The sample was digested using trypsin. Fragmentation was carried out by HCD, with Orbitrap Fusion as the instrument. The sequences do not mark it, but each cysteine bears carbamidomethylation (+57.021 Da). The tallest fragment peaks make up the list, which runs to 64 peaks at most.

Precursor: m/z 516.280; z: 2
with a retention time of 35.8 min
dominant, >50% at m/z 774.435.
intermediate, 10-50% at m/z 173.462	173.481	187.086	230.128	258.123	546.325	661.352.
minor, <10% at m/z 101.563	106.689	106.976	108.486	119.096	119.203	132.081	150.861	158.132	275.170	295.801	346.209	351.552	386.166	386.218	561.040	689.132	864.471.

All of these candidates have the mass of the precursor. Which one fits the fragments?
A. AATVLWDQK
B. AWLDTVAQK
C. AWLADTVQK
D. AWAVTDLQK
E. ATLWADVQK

It's B: AWLDTVAQK.

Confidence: 99%
Marked peaks:
230.128  a2
258.123  b2
275.170  y2
346.209  y3
546.325  y5
661.352  y6
774.435  y7